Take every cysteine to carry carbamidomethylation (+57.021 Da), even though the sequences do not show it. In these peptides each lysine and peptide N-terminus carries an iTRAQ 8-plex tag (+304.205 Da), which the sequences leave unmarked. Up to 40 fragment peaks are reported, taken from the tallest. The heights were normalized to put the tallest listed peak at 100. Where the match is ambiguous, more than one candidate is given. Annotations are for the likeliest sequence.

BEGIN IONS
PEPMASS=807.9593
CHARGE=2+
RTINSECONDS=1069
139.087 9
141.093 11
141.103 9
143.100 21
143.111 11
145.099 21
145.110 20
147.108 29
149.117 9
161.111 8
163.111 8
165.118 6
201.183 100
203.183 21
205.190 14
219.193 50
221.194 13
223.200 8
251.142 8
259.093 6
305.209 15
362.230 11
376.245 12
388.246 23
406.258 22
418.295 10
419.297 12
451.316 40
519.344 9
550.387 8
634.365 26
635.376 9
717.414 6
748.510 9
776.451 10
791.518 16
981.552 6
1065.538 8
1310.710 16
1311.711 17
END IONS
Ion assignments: 406.258 -> b1 | 451.316 -> y1 | 519.344 -> b2 | 550.387 -> y2 | 634.365 -> b3 | 717.414 -> b4-H2O | 776.451 -> y4-NH3 | 981.552 -> y6 | 1065.538 -> b7
Match: TIDTSNEVK, confident
Formula: C55[13C]14H119N17[15N]2O24
Calculated mass: 1613.9086 Da
Share of listed intensity explained: 20%
Cleavages seen: 5 of 8
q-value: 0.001
Protein's organism: Microcystis aeruginosa
Residues the ladder does not order: T4-E7

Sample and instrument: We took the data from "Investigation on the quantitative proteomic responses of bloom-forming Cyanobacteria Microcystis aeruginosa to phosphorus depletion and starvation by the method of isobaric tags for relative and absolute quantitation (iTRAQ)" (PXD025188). The origin of the sample is Microcystis aeruginosa. Sample details: strain: FACHB-905; material: cells; medium: BG-11 with varied phosphorus; time: 7 days; mixed conditions: phosphorus 5.4 mg/L (2 replicates), 0.054 mg/L (3 replicates), 0 mg/L (3 replicates); fraction: SCX fraction 7. The sample was digested using trypsin. For these measurements the instrument was Q Exactive HF and fragmentation was done by HCD.